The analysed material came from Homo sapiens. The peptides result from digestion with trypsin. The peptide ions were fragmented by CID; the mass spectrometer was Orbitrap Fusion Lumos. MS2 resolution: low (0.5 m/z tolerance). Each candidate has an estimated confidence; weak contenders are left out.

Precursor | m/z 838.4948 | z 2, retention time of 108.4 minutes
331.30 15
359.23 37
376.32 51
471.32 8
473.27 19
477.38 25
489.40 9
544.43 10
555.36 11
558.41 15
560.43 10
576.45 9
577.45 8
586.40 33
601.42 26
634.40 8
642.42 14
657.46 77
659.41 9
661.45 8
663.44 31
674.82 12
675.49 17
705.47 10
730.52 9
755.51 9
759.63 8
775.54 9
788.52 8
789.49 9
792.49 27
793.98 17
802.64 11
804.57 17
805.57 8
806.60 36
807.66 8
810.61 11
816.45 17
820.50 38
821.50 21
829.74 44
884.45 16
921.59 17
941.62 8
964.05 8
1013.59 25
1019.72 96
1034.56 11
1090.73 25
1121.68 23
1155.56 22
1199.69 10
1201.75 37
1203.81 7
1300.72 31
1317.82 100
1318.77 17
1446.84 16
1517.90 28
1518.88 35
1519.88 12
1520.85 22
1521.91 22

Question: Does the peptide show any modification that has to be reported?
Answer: Yes, it bears a TMT 6/10/11-plex tag on the N-terminus and a TMT 6/10/11-plex tag on K11.

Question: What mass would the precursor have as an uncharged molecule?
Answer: Neutral mass = 2 × (m/z − 1.00728) = 1674.975 Da.

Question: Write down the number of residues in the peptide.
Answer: The peptide is 11 residues long.

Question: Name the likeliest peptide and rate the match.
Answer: [TMT6plex]-ENLAPFNTALK[TMT6plex] (prob. 0.99)

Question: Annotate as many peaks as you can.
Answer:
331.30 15 a1
359.23 37 b1
376.32 51 y1
471.32 8 y2-H2O
473.27 19 b2
477.38 25 ?
489.40 9 y2
544.43 10 ?
555.36 11 ?
558.41 15 a3
560.43 10 y3
576.45 9 ?
577.45 8 ?
586.40 33 b3
601.42 26 ?
634.40 8 ?
642.42 14 ?
657.46 77 b4
659.41 9 y10 2+
661.45 8 y4
663.44 31 ?
674.82 12 ?
675.49 17 ?
705.47 10 ?
730.52 9 ?
755.51 9 ?
759.63 8 ?
775.54 9 y5
788.52 8 ?
789.49 9 ?
792.49 27 ?
793.98 17 ?
802.64 11 ?
804.57 17 ?
805.57 8 ?
806.60 36 ?
807.66 8 ?
810.61 11 ?
816.45 17 ?
820.50 38 ?
821.50 21 ?
829.74 44 precursor-H2O 2+
884.45 16 b6-NH3
921.59 17 ?
941.62 8 ?
964.05 8 ?
1013.59 25 ?
1019.72 96 y7
1034.56 11 ?
1090.73 25 y8
1121.68 23 ?
1155.56 22 ?
1199.69 10 ?
1201.75 37 ?
1203.81 7 y9
1300.72 31 b10
1317.82 100 y10
1318.77 17 y10 isotope
1446.84 16 ?
1517.90 28 ?
1518.88 35 ?
1519.88 12 ?
1520.85 22 ?
1521.91 22 ?

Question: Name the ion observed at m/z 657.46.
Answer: The peak at m/z 657.46 is b4: the first 4 residues (ENLA), charge 1+.

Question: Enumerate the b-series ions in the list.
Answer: b1, b2, b3, b4 and b10.

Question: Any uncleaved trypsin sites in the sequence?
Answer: No, none.

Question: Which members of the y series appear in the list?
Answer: y1, y2, y3, y4, y5, y7, y8, y9 and y10.